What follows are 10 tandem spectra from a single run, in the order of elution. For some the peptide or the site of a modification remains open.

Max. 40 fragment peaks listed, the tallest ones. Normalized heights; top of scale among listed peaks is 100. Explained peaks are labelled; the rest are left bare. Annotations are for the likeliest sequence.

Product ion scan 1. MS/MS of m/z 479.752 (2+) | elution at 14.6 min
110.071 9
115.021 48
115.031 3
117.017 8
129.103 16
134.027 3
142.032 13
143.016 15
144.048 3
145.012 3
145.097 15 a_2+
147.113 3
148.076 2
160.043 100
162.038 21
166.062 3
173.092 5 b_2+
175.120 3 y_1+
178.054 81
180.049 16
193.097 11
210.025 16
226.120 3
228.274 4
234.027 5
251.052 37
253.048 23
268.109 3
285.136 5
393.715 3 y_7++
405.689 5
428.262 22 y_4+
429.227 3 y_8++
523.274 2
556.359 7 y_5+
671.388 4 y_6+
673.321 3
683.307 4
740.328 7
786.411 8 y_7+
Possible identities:
- TADDKPVGR - 0.90
PTMs: none; Matched intensity: 13%; Specificity: one end was not made by the enzyme

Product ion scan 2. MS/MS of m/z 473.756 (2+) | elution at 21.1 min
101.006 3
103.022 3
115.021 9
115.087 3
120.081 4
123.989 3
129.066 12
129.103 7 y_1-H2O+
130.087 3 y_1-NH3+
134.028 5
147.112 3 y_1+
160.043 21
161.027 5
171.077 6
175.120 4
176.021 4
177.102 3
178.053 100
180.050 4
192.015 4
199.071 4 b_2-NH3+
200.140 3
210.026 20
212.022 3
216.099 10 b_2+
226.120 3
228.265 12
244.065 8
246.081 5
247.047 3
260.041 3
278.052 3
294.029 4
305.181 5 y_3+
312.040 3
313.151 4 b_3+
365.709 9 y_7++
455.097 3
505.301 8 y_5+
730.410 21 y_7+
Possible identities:
- TNPQSLGTK picked at isotope +1 - 0.98
PTMs: none; Matched intensity: 22%

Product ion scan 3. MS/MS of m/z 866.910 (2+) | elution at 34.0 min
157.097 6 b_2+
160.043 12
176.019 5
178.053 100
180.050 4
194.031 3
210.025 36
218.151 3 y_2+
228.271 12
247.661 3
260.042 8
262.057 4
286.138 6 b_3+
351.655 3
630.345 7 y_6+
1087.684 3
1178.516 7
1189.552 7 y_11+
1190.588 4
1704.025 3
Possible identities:
- GVEEQSTQENPESVAK picked at isotope +1 - 0.90
PTMs: none; Matched intensity: 12%

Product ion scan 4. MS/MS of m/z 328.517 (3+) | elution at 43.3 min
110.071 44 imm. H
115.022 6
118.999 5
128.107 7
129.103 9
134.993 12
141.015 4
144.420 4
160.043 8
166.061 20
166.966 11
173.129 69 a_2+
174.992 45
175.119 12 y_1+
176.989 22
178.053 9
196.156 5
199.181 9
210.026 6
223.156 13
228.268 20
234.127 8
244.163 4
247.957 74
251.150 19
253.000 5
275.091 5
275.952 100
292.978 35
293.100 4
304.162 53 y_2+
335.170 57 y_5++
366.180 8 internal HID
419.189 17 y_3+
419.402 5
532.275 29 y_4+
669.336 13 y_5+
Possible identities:
- SIIHIDER picked at isotope +1 - 0.99
PTMs: none; Matched intensity: 39%

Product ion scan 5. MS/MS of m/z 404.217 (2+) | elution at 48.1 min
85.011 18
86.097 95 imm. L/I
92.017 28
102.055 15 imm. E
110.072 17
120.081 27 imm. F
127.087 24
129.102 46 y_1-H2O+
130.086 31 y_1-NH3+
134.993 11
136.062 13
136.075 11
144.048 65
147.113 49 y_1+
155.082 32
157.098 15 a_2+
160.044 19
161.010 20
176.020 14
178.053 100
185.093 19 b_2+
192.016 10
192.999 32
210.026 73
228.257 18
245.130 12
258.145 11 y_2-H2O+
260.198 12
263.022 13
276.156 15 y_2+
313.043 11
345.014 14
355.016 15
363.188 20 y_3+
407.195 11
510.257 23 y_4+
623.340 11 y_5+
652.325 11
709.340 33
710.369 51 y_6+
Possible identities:
- PSLFSEK - 0.99
PTMs: none; Matched intensity: 40%

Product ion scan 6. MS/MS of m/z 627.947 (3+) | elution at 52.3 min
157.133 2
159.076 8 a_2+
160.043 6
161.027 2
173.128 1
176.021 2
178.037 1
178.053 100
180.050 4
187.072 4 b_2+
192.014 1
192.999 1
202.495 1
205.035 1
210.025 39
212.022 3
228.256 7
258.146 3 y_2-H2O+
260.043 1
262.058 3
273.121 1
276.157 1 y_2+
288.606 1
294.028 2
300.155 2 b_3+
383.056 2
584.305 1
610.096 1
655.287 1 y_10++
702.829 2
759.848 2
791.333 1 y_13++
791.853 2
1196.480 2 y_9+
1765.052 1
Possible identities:
- DALNSALDEEM(ox)ERDEK picked at isotope +1 - 0.90
PTMs: oxidation on M11; Matched intensity: 10%

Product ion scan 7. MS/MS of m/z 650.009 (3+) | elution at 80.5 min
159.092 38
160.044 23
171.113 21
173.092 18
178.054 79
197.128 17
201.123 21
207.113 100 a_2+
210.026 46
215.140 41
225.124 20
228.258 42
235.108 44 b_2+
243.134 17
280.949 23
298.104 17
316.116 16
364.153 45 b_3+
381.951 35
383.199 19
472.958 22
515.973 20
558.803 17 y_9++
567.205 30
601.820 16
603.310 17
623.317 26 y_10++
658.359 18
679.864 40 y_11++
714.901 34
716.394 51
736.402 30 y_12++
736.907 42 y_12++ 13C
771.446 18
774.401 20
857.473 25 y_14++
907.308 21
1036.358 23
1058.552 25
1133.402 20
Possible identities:
- SFEILLETPNSK(carb)TNRR - 0.35
- other - 0.65

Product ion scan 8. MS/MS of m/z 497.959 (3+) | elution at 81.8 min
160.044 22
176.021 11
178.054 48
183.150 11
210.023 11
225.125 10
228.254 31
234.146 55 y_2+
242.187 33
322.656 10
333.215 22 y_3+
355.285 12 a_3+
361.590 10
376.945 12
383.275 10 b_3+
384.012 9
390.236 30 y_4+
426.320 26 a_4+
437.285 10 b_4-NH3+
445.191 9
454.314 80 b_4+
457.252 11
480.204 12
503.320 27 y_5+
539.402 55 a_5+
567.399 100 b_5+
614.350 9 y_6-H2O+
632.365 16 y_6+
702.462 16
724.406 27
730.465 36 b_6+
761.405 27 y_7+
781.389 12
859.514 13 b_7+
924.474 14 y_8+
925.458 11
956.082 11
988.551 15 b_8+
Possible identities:
- RLIALYEELGVSK picked at isotope +1 - 0.99
PTMs: none; Matched intensity: 63%

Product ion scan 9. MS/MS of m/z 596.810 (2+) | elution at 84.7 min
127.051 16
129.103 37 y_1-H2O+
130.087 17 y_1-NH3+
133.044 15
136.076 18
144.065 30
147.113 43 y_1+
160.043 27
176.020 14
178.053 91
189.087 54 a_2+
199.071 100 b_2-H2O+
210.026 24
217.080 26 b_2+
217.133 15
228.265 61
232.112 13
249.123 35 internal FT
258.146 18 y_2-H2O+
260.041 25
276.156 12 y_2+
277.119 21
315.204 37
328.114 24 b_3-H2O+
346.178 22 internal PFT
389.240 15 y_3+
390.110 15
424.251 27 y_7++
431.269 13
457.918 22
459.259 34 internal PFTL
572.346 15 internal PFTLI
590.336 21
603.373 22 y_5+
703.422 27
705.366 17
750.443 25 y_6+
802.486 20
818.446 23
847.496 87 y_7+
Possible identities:
- DTEPFTLIEK - 0.99
PTMs: none; Matched intensity: 52%; Specificity: one end was not made by the enzyme

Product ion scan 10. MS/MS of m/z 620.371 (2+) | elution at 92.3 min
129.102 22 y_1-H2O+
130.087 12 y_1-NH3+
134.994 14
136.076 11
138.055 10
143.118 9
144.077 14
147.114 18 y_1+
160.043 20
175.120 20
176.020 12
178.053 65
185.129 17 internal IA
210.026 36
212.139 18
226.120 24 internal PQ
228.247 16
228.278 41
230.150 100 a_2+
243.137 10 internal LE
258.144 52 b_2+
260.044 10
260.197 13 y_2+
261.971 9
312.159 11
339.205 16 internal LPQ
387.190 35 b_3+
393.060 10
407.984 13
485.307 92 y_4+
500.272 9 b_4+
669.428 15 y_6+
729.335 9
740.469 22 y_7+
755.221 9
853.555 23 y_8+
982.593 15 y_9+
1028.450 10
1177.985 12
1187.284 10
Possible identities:
- (cam)-SLEIAALPQIK - 0.70
- other - 0.30

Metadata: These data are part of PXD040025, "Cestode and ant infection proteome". Organism: Temnothorax nylanderi. The study asks how the cestode Anomotaenia brevis changes its ant intermediate host Temnothorax nylanderi, which lives longer and changes behaviour and colour when infected. Haemolymph proteomes of infected ants and uninfected ants were compared to find parasite-secreted proteins and shifts in host proteins. Haemolymph in ammonium bicarbonate, reduced (DTT), alkylated (iodoacetamide), LysC/trypsin digested, C18 StageTip; nanoLC 50 cm C18, 90 min gradient, Orbitrap Exploris 480 Top20 DDA with HCD. Proteins were subjected to digestion with trypsin. Ions fragmented via HCD.